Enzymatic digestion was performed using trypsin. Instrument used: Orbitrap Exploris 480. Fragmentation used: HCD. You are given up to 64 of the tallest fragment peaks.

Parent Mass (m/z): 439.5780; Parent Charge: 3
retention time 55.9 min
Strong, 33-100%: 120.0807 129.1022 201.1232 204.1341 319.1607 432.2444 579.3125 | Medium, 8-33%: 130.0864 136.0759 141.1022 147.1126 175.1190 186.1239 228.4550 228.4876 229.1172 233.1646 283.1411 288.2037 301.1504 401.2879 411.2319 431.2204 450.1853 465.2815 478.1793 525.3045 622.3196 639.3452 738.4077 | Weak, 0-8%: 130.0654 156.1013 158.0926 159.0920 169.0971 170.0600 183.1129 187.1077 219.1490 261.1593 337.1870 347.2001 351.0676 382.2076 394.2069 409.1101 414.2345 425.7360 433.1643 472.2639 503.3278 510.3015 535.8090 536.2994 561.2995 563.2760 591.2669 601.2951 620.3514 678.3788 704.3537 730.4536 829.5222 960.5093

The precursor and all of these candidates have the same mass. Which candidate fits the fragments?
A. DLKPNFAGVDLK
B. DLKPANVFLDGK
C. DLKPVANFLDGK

B (DLKPANVFLDGK). b and y ions that find a matching peak: 3 for A, 11 for B and 8 for C.

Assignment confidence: near certain
Labelled peaks: {"imm F": 120.0807, "y1-H2O": 129.1022, "y1-NH3": 130.0864, "internal-PA-CO": 141.1022, "y1": 147.1126, "internal-PA": 169.0971, "y2-H2O": 186.1239, "y2-NH3": 187.1077, "a2": 201.1232, "y2": 204.1341, "b2": 229.1172, "internal-FL-CO": 233.1646, "internal-FL": 261.1593, "internal-PAN": 283.1411, "y3-H2O": 301.1504, "y3": 319.1607, "internal-PANV": 382.2076, "internal-KPAN": 411.2319, "y4-H2O": 414.2345, "y4": 432.2444, "b5": 525.3045, "y10-NH3^2": 536.2994, "y5-H2O": 561.2995, "y5": 579.3125, "b6-NH3": 622.3196, "b6": 639.3452, "y6": 678.3788, "b7": 738.4077, "y9": 960.5093}